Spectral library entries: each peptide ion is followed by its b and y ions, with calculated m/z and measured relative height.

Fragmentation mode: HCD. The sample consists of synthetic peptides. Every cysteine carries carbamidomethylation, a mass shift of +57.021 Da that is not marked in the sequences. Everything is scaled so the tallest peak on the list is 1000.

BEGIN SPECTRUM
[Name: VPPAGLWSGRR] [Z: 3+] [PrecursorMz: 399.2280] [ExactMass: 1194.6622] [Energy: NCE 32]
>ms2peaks
175.119 | 122 (y(1))
197.128 | 53 (b(2))
294.181 | 3 (b(3))
331.180 | 11 (y(5) 2+)
387.722 | 12 (y(6) 2+)
388.242 | 7 (y(3))
416.233 | 78 (y(7) 2+)
451.751 | 142 (y(8) 2+)
475.274 | 36 (y(4))
500.278 | 1000 (y(9) 2+)
548.804 | 67 (y(10) 2+)
661.353 | 32 (y(5))
774.437 | 5 (y(6))
831.458 | 23 (y(7))
902.495 | 16 (y(8))
999.548 | 3 (y(9))
END SPECTRUM

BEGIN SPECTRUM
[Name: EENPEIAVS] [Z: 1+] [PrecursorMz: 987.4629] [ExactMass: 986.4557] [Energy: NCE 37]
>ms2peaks
205.118 | 121 (y(2))
259.092 | 829 (b(2))
373.135 | 1000 (b(3))
470.188 | 251 (b(4))
599.231 | 274 (b(5))
712.315 | 93 (b(6))
783.352 | 59 (b(7))
END SPECTRUM

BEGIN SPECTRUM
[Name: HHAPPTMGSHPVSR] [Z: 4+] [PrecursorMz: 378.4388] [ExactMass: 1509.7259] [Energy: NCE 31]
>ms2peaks
175.119 | 160 (y(1))
229.640 | 499 (y(4) 2+)
262.151 | 158 (y(2))
275.125 | 89 (b(2))
298.169 | 153 (y(5) 2+)
356.847 | 100 (y(10) 3+)
361.219 | 225 (y(3))
370.196 | 127 (y(7) 2+)
435.716 | 340 (y(8) 2+)
443.215 | 155 (b(4))
458.272 | 1000 (y(4))
486.240 | 262 (y(9) 2+)
534.766 | 125 (y(10) 2+)
595.331 | 83 (y(5))
682.363 | 76 (y(6))
739.385 | 270 (y(7))
870.425 | 72 (y(8))
971.473 | 63 (y(9))
END SPECTRUM

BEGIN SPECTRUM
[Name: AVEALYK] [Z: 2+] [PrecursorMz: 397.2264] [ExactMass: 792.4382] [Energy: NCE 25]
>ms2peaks
147.113 | 274 (y(1))
171.113 | 363 (b(2))
300.155 | 128 (b(3))
310.176 | 247 (y(2))
312.174 | 9 (y(5) 2+)
371.193 | 58 (b(4))
423.260 | 77 (y(3))
484.277 | 90 (b(5))
494.297 | 266 (y(4))
623.340 | 1000 (y(5))
647.340 | 48 (b(6))
END SPECTRUM

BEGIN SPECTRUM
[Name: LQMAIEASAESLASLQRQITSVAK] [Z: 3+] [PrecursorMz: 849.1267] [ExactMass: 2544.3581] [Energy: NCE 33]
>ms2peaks
147.113 | 144 (y(1))
159.113 | 34 (y(3) 2+)
218.150 | 279 (y(2))
242.150 | 1000 (b(2))
317.218 | 89 (y(3))
373.190 | 238 (b(3))
404.250 | 112 (y(4))
444.228 | 181 (b(4))
505.298 | 153 (y(5))
618.382 | 34 (y(6))
686.354 | 52 (b(6))
746.441 | 38 (y(7))
751.438 | 72 (y(14) 2+)
815.960 | 103 (y(15) 2+)
851.478 | 68 (y(16) 2+)
894.994 | 183 (y(17) 2+)
902.542 | 39 (y(8))
930.513 | 441 (y(18) 2+)
995.034 | 444 (y(19) 2+)
1030.600 | 63 (y(9))
1051.576 | 317 (y(20) 2+)
1087.095 | 216 (y(21) 2+)
1143.684 | 73 (y(10))
1152.615 | 317 (y(22) 2+)
1230.716 | 133 (y(11))
1414.838 | 51 (y(13))
1501.870 | 103 (y(14))
1701.949 | 34 (y(16))
1788.981 | 46 (y(17))
END SPECTRUM

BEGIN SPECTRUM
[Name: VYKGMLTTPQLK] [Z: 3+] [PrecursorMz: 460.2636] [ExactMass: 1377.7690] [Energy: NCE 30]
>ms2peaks
147.113 | 379 (y(1))
243.158 | 166 (y(4) 2+)
260.197 | 208 (y(2))
263.139 | 36 (b(2))
290.152 | 20 (b(5) 2+)
293.682 | 24 (y(5) 2+)
388.255 | 53 (y(3))
397.217 | 32 (b(7) 2+)
448.255 | 114 (b(4))
485.308 | 1000 (y(4))
496.268 | 24 (b(9) 2+)
558.826 | 97 (y(10) 2+)
579.296 | 141 (b(5))
586.356 | 314 (y(5))
640.358 | 116 (y(11) 2+)
687.404 | 241 (y(6))
692.380 | 110 (b(6))
793.428 | 54 (b(7))
800.488 | 61 (y(7))
988.550 | 79 (y(9))
END SPECTRUM

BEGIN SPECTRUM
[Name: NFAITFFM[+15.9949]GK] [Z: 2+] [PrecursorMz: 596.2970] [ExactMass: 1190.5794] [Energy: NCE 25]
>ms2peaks
147.113 | 4 (y(1))
204.134 | 29 (y(2))
262.119 | 758 (b(2))
333.156 | 809 (b(3))
351.170 | 52 (y(3))
373.681 | 7 (y(6) 2+)
430.223 | 20 (y(7) 2+)
446.240 | 128 (b(4))
465.741 | 9 (y(8) 2+)
498.238 | 125 (y(4))
539.276 | 31 (y(9) 2+)
547.287 | 40 (b(5))
645.307 | 212 (y(5))
694.356 | 5 (b(6))
746.354 | 902 (y(6))
841.424 | 19 (b(7))
859.438 | 684 (y(7))
930.475 | 1000 (y(8))
1077.544 | 10 (y(9))
END SPECTRUM

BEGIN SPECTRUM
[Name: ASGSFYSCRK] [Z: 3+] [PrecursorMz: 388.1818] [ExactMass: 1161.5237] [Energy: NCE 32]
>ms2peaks
147.113 | 390 (y(1))
159.076 | 180 (b(2))
357.174 | 245 (y(5) 2+)
430.708 | 262 (y(6) 2+)
463.245 | 233 (y(3))
474.224 | 304 (y(7) 2+)
502.735 | 167 (y(8) 2+)
546.251 | 57 (y(9) 2+)
550.277 | 834 (y(4))
713.340 | 1000 (y(5))
860.408 | 250 (y(6))
END SPECTRUM

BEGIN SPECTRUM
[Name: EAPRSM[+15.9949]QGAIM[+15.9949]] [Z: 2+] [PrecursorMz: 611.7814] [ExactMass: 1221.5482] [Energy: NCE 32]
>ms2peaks
166.053 | 1000 (y(1))
201.087 | 30 (b(2))
279.137 | 360 (y(2))
350.174 | 22 (y(3))
407.196 | 15 (y(4))
408.687 | 12 (b(7) 2+)
437.198 | 67 (b(8) 2+)
454.241 | 20 (b(4))
472.716 | 44 (b(9) 2+)
511.742 | 27 (y(9) 2+)
535.254 | 8 (y(5))
688.308 | 32 (b(6))
816.367 | 48 (b(7))
873.388 | 74 (b(8))
944.425 | 410 (b(9))
1022.476 | 56 (y(9))
1057.510 | 237 (b(10))
END SPECTRUM

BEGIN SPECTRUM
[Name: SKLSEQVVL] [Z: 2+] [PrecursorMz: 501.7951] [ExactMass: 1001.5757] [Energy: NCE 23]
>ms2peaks
132.102 | 353 (y(1))
216.134 | 79 (b(2))
231.170 | 282 (y(2))
329.218 | 14 (b(3))
330.239 | 12 (y(3))
337.179 | 67 (b(6) 2+)
386.714 | 305 (b(7) 2+)
416.250 | 18 (b(4))
436.248 | 194 (b(8) 2+)
458.297 | 15 (y(4))
545.293 | 30 (b(5))
587.340 | 7 (y(5))
673.352 | 226 (b(6))
772.420 | 1000 (b(7))
787.456 | 16 (y(7))
871.488 | 526 (b(8))
END SPECTRUM

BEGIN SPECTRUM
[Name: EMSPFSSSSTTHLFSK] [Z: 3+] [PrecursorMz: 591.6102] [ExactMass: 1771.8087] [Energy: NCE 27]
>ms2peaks
147.113 | 48 (y(1))
234.145 | 82 (y(2))
261.090 | 123 (b(2))
316.182 | 26 (y(5) 2+)
348.122 | 52 (b(3))
366.706 | 17 (y(6) 2+)
381.213 | 95 (y(3))
417.229 | 21 (y(7) 2+)
460.745 | 45 (y(8) 2+)
494.297 | 55 (y(4))
504.261 | 119 (y(9) 2+)
547.777 | 261 (y(10) 2+)
591.293 | 837 (y(11) 2+)
631.356 | 48 (y(5))
664.828 | 356 (y(12) 2+)
713.354 | 1000 (y(13) 2+)
732.404 | 57 (y(6))
756.870 | 642 (y(14) 2+)
822.390 | 19 (y(15) 2+)
833.452 | 65 (y(7))
920.484 | 72 (y(8))
1007.516 | 77 (y(9))
1094.548 | 64 (y(10))
1181.580 | 132 (y(11))
1328.648 | 35 (y(12))
END SPECTRUM

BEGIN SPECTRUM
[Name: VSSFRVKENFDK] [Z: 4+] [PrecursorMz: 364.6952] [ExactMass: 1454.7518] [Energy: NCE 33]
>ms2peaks
147.113 | 1000 (y(1))
187.108 | 76 (b(2))
262.140 | 693 (y(2))
409.208 | 330 (y(3))
423.891 | 68 (y(10) 3+)
452.902 | 104 (y(11) 3+)
518.283 | 143 (y(8) 2+)
523.251 | 229 (y(4))
577.309 | 152 (b(5))
591.817 | 727 (y(9) 2+)
635.333 | 596 (y(10) 2+)
652.294 | 214 (y(5))
780.389 | 91 (y(6))
879.457 | 94 (y(7))
END SPECTRUM

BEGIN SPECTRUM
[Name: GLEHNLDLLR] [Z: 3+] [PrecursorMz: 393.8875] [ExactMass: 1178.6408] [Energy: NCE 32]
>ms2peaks
171.113 | 156 (b(2))
175.119 | 619 (y(1))
201.147 | 12 (y(3) 2+)
288.203 | 511 (y(2))
315.203 | 8 (y(5) 2+)
401.287 | 1000 (y(3))
437.214 | 105 (b(4))
440.754 | 281 (y(7) 2+)
505.275 | 74 (y(8) 2+)
516.314 | 767 (y(4))
551.257 | 148 (b(5))
629.398 | 316 (y(5))
664.341 | 31 (b(6))
743.441 | 800 (y(6))
779.368 | 56 (b(7))
END SPECTRUM

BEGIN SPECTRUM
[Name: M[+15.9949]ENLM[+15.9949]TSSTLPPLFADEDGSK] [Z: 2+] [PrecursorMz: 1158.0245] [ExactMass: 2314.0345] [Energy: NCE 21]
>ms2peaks
147.113 | 5 (y(1))
277.085 | 10 (b(2))
291.166 | 23 (y(3))
391.128 | 18 (b(3))
406.193 | 17 (y(4))
504.212 | 38 (b(4))
535.236 | 16 (y(5))
650.263 | 37 (y(6))
651.248 | 56 (b(5))
721.300 | 55 (y(7))
752.295 | 24 (b(6))
839.327 | 23 (b(7))
868.368 | 62 (y(8))
926.359 | 19 (b(8))
981.452 | 5 (y(9))
1019.986 | 11 (y(19) 2+)
1027.407 | 32 (b(9))
1078.505 | 45 (y(10))
1140.491 | 397 (b(10))
1175.558 | 1000 (y(11))
1237.544 | 11 (b(11))
1288.642 | 56 (y(12))
1389.690 | 22 (y(13))
1447.681 | 16 (b(13))
1476.722 | 35 (y(14))
1563.754 | 29 (y(15))
1594.749 | 12 (b(14))
1664.801 | 32 (y(16))
1665.786 | 37 (b(15))
1780.813 | 5 (b(16))
1811.837 | 15 (y(17))
1924.921 | 5 (y(18))
END SPECTRUM